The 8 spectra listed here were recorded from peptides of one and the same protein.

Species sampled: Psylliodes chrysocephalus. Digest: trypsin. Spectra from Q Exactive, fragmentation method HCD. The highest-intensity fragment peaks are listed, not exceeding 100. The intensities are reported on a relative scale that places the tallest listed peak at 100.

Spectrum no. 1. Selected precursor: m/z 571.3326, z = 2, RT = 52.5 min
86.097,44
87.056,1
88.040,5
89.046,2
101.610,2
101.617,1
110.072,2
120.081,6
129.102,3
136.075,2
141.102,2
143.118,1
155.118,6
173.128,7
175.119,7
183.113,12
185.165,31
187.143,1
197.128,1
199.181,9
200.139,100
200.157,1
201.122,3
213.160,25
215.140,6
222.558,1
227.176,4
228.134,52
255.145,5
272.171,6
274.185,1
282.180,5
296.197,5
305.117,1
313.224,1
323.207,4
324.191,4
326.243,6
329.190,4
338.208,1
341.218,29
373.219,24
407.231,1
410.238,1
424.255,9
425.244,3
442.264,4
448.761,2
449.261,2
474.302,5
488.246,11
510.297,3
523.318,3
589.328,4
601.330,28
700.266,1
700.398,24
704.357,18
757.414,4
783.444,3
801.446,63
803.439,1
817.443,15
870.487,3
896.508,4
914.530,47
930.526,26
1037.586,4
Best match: NLLTVLDTPR (99%)
Peaks accounted for:
a2	200.14
y7	801.45
b2	228.13
y8	914.53
immonium L/I	86.10
b3	341.22
y5	601.33
y6	700.40
y3	373.22
int(TV-H2O)	183.11
y4	488.25
b4-H2O	424.26
int(LL-CO)	199.18
y1	175.12
int(TV-CO)	173.13
y2	272.17
int(LT)	215.14
y2-NH3	255.15
immonium D	88.04
int(LL)	227.18
b3-H2O	323.21
b3-NH3	324.19
b4	442.26
int(TV)	201.12
b5-H2O	523.32
b4-NH3	425.24
b8	870.49
y8-H2O++	448.76
a1	87.06
a3	313.22
int(LT-CO)	187.14
int(LT-H2O)	197.13
Looks chimeric with: VILIDDSIVR (2+, m/z 571.84): b2 213.16, y2 274.19, b3 326.24, y4 474.30, y5 589.33, y6 704.36, y7 817.44, y8 930.53

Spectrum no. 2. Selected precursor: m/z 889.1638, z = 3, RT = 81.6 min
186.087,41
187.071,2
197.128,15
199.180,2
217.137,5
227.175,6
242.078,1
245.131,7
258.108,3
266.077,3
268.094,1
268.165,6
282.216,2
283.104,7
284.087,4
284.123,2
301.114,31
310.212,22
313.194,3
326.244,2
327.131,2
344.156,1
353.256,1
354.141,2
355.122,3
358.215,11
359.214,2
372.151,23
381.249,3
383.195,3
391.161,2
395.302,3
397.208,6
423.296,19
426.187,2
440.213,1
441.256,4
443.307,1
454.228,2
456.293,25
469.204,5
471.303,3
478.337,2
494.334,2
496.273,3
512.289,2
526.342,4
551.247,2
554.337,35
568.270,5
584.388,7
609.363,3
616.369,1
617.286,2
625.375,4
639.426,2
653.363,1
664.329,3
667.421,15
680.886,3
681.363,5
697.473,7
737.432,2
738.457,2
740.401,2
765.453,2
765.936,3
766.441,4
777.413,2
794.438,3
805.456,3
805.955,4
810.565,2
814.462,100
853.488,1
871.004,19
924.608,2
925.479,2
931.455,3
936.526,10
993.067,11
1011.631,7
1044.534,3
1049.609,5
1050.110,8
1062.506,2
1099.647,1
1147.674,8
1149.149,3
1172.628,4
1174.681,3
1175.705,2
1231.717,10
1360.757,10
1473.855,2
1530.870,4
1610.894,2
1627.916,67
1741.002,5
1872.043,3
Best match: NADAPVILMIPGIEGYSNILKPLAR (99%)
Peaks accounted for:
y15++	814.46
y15	1627.92
b2	186.09
int(PVILM)	554.34
b3	301.11
y4	456.29
b4	372.15
int(PVI)	310.21
y16++	871.00
int(PVIL)	423.30
int(PV)	197.13
int(PVILMI)	667.42
int(ILM)	358.22
y18++	993.07
y12	1360.76
y11	1231.72
y17++	936.53
y21++	1147.67
y19++ isotope	1050.11
y9	1011.63
int(LM)	245.13
b3-H2O	283.10
y5	584.39
y6	697.47
int(PGIE)	397.21
int(IL)	227.18
int(APV)	268.17
y19++	1049.61
b7	681.36
b6	568.27
y16	1741.00
int(LM-CO)	217.14
b5	469.20
y15-NH3++	805.96
y14	1530.87
y14++ isotope	766.44
b3-NH3	284.09
int(APVI)	381.25
b7-NH3	664.33
b4-NH3	355.12
y12++	680.89
y17	1872.04
y14++	765.94
int(DAPV)	383.20
b8	794.44
y15-H2O++	805.46
int(ILMI)	471.30
int(ADA)	258.11
b6-NH3	551.25
int(IL-CO)	199.18
b8-NH3	777.41
y15-NH3	1610.89
int(DAP)	284.12
y8	924.61
int(VIL)	326.24
y7	810.57
b4-H2O	354.14
int(PGIEG)	454.23
y13++	737.43
b9	925.48
y13	1473.86
int(AD)	187.07
y11++	616.37
a7	653.36
a4	344.16

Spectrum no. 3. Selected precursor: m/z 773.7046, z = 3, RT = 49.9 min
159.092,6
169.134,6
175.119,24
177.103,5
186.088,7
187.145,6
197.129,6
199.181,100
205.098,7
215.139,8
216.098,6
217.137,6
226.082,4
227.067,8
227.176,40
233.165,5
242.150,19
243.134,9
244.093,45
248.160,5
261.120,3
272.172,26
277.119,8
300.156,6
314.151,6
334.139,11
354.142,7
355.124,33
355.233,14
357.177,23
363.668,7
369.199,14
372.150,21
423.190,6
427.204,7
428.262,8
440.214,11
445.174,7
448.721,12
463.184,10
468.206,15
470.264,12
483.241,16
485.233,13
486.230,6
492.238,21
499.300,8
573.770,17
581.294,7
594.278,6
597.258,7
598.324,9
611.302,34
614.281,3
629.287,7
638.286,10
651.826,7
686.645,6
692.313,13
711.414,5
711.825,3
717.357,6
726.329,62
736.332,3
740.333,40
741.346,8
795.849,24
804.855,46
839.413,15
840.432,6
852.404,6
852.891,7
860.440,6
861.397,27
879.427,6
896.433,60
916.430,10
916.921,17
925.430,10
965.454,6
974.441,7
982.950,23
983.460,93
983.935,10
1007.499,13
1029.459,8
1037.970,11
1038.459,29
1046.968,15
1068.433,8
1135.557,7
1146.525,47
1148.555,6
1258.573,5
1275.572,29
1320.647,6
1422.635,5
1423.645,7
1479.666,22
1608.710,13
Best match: LLQDQIEGFEYSGIDQNGHR (99%)
Peaks accounted for:
a2	199.18
y9	983.46
y6	726.33
y8	896.43
y10	1146.53
y14++	804.86
int(QD)	244.09
y13++	740.33
b2	227.18
y5	611.30
y18-NH3++	1038.46
y11	1275.57
y15++	861.40
y1	175.12
y14-H2O++	795.85
y17++	982.95
int(LQD)	357.18
y13	1479.67
int(QDQ)	372.15
y9++	492.24
int(LQ)	242.15
y10++	573.77
y16-NH3++	916.92
y4	483.24
y7	839.41
y18++	1046.97
y3	369.20
b3	355.23
int(LQDQ)	485.23
y14	1608.71
y8++	448.72
b4	470.26
y18-H2O++	1037.97
y8-NH3++	440.21
int(EGF)	334.14
y16-H2O++	916.43
y11++	638.29
y16++	925.43
int(EGFE)	463.18
b5	598.32
int(IE)	243.13
int(IE-CO)	215.14
int(FE)	277.12
y6++	363.67
b5-NH3	581.29
y17-NH3++	974.44
y11-H2O++	629.29
y12 isotope	1423.65
int(GF)	205.10
y15-NH3++	852.89
int(QD-CO)	216.10
int(IEG)	300.16
y9-H2O	965.45
y15-H2O++	852.40
y5-NH3	594.28
b7	840.43
y12	1422.64
int(GF-CO)	177.10
b6	711.41
y12++	711.83

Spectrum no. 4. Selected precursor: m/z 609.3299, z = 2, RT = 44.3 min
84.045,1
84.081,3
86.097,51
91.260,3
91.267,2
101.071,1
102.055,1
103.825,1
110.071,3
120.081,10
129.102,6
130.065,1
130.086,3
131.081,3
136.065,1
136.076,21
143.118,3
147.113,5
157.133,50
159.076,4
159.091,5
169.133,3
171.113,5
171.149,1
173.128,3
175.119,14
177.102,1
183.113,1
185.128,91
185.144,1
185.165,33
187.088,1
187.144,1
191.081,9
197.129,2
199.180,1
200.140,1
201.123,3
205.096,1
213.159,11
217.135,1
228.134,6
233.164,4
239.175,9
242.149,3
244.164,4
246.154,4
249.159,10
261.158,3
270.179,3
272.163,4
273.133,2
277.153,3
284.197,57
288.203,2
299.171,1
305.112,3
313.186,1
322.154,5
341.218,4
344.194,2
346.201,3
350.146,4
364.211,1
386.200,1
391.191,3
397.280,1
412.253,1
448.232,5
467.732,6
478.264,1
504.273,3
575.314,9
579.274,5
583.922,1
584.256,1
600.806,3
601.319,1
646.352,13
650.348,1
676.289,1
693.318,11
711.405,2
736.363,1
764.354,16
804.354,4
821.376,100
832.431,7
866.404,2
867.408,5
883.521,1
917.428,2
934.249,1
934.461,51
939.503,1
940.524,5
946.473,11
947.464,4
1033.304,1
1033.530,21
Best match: AIVIGANMC(cam)LR (99%)
Peaks accounted for:
y7	821.38
b2	185.13
b3	284.20
y8	934.46
immonium L/I	86.10
a2	157.13
int(IV-CO)	185.17
y9	1033.53
y6	764.35
y1	175.12
y5	693.32
int(IV)	213.16
y8++	467.73
int(IG)	171.11
y3	448.23
y4	579.27
y7-NH3	804.35
int(VIGA)	341.22
int(IGA)	242.15
int(VIG)	270.18
int(IG-CO)	143.12
y8-NH3	917.43
y2	288.20
b4	397.28
y5-NH3	676.29

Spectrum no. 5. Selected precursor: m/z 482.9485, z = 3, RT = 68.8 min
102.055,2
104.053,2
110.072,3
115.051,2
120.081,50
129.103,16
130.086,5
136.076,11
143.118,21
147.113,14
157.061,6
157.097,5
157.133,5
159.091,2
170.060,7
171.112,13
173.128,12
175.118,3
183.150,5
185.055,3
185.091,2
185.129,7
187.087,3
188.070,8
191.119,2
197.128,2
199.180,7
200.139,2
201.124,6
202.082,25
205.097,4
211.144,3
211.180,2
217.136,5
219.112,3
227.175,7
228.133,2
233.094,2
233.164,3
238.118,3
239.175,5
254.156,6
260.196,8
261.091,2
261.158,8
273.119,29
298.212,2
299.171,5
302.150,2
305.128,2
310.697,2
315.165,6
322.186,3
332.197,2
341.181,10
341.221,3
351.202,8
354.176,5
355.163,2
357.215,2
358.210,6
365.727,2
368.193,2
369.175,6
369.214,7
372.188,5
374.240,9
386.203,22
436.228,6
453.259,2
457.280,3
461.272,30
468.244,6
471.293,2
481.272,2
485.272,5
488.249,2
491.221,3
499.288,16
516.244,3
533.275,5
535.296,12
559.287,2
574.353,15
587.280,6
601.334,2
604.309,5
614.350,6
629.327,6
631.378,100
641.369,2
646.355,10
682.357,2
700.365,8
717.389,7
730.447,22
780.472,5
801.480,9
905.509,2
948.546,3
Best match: SNALIFAVGLSNLK (99%)
Peaks accounted for:
y6	631.38
immonium F	120.08
y4	461.27
b3	273.12
b2	202.08
b4	386.20
y7	730.45
int(AV-CO)	143.12
b5	499.29
y1-H2O	129.10
y5	574.35
y1	147.11
int(AV)	171.11
int(LS-CO)	173.13
b6	646.36
y3	374.24
y8	801.48
b7-NH3	700.37
y2	260.20
int(IF)	261.16
b7	717.39
int(LI-CO)	199.18
int(AL)	185.13
int(LI)	227.18
int(LSN)	315.17
b4-NH3	369.18
y6-NH3	614.35
b6-NH3	629.33
a4	358.21
int(LS)	201.12
int(NAL)	299.17
y1-NH3	130.09
int(AL-CO)	157.13
int(VG)	157.10
int(GLSN)	372.19
y9	948.55
int(IF-CO)	233.16
int(AVGL)	341.22
int(FA)	219.11
b2-NH3	185.06
b4-H2O	368.19
y3-NH3	357.22
int(FA-CO)	191.12
a5	471.29
b5-H2O	481.27
int(NL)	228.13
int(ALI)	298.21
y7++	365.73
int(NL-CO)	200.14
int(IFA)	332.20

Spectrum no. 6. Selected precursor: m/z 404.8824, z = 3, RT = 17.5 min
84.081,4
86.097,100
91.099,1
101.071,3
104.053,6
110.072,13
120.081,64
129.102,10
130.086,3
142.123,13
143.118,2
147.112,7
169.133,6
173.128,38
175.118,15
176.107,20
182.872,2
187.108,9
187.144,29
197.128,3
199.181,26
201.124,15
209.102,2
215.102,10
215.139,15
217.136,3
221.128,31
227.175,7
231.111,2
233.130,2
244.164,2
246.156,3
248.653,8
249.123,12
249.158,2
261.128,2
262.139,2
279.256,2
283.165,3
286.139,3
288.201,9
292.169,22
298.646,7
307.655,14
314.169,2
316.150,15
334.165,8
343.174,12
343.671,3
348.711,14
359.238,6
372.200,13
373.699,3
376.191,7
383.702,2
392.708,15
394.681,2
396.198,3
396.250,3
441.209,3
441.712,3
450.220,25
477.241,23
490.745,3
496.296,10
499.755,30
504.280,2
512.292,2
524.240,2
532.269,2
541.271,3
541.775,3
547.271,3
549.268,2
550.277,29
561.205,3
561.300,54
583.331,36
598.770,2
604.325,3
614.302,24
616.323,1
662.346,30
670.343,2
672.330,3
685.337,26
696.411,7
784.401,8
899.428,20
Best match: ITVDVAHTSNR (99%)
Peaks accounted for:
immonium L/I	86.10
int(TV-CO)	173.13
y9++	499.76
a2	187.14
y10++	550.28
y6	685.34
y8++	450.22
y5	614.30
y4	477.24
y8	899.43
int(TV)	201.12
y1	175.12
b2	215.14
int(TVD)	316.15
y7++	392.71
y5++	307.66
immonium H	110.07
y6++	343.17
int(VD)	215.10
int(VD-CO)	187.11
y6-H2O++	334.17
y7	784.40
y3	376.19
y5-H2O++	298.65
b2-H2O	197.13
int(DVA)	286.14
y9-H2O++	490.75
y8-NH3++	441.71
y10-H2O++ isotope	541.78
y8-H2O++	441.21
y10-H2O++	541.27
y7-H2O++	383.70
int(VDV)	314.17
int(AH)	209.10

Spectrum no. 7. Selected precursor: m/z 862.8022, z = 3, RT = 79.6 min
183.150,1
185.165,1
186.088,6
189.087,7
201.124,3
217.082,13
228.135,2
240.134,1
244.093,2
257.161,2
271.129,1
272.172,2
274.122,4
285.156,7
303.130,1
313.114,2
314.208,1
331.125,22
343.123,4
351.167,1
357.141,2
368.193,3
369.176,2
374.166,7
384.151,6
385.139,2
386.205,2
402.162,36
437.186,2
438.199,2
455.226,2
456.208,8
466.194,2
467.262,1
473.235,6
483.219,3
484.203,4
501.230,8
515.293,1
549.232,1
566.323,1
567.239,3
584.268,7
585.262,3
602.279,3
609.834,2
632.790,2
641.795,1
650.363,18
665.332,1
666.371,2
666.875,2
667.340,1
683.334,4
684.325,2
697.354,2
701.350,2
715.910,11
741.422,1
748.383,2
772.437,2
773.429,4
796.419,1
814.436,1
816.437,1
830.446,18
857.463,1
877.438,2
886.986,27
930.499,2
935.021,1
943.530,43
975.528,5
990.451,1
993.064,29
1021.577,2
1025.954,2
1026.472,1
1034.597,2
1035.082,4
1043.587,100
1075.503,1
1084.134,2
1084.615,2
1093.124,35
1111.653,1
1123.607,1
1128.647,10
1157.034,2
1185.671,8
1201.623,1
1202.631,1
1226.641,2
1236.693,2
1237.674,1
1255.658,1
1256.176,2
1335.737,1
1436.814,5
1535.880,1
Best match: SENAVTVLLNDVISRPLDVNYVR (99%)
Peaks accounted for:
y18++	1043.59
y16++	943.53
b4	402.16
y19++	1093.12
y17++	993.06
y15++	886.99
b3	331.13
y5	650.36
y14++	830.45
b2	217.08
y12++	715.91
y20++	1128.65
b5	501.23
y21++	1185.67
b6-H2O	584.27
int(NAV)	285.16
a2	189.09
a4	374.17
int(NA)	186.09
a5	473.24
b4-H2O	384.15
y8	975.53
b5-NH3	484.20
b7-H2O	683.33
y18-NH3++	1035.08
y13++	773.43
b5-H2O	483.22
b6	602.28
int(VT)	201.12
b4-NH3	385.14
b3-H2O	313.11
y11++ isotope	666.88
y10++	609.83
y11++	666.37
y19-NH3++	1084.62
b7-NH3	684.33
int(NAVT)	386.21
b7	701.35
y2-NH3	257.16
int(LN)	228.14
int(EN)	244.09
y10-NH3 isotope	1202.63
b12	1255.66
y16-NH3++	935.02
a3	303.13
b8	814.44
b8-H2O	796.42
y9++	566.32
y10-NH3	1201.62
int(TVL)	314.21

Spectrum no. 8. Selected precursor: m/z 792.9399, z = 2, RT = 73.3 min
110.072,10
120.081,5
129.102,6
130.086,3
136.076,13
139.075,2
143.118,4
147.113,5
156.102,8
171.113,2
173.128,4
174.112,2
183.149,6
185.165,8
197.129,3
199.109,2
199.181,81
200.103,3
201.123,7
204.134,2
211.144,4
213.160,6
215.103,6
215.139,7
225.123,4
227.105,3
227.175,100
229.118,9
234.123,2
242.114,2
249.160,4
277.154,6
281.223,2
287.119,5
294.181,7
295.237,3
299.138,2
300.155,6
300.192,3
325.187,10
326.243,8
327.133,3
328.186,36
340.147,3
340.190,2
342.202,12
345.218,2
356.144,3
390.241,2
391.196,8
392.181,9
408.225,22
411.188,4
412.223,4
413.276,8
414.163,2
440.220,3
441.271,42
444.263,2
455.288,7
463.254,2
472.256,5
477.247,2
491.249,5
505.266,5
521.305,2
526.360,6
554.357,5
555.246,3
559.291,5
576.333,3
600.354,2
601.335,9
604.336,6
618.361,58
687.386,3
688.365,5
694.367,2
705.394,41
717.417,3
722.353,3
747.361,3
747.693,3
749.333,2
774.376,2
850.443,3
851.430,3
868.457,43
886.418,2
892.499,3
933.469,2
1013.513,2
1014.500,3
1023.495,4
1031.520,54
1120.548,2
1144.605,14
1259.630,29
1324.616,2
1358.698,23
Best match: ILVDIYYSPINFK (99%)
Peaks accounted for:
b2	227.18
a2	199.18
y5	618.36
y8	1031.52
y7	868.46
b4	441.27
y6	705.39
int(LVD)	328.19
y10	1259.63
y11	1358.70
y3	408.23
y9	1144.61
immonium Y	136.08
int(PIN)	325.19
int(DI)	229.12
int(DIY)	392.18
y5-NH3	601.34
y3-NH3	391.20
int(LV-CO)	185.17
a4	413.28
b3	326.24
int(DI-CO)	201.12
y2	294.18
y2-NH3	277.15
int(LV)	213.16
y1-H2O	129.10
a5	526.36
int(PI-CO)	183.15
int(VD)	215.10
y1	147.11
immonium F	120.08
int(PINF)	472.26
int(VDIY)	491.25
y6-NH3	688.37
b5	554.36
int(PI)	211.14
y1-NH3	130.09
y6-H2O	687.39
int(IYY)	440.22
int(YY)	327.13
b6	717.42
y7-H2O	850.44
y8-NH3	1014.50
int(DIYY)	555.25
y7-NH3	851.43
int(YY-CO)	299.14
y8-H2O	1013.51
int(YYS)	414.16
y4	521.31

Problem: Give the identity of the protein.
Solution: Uncharacterized protein (PSYICH_LOCUS4384, A0A9P0CR35).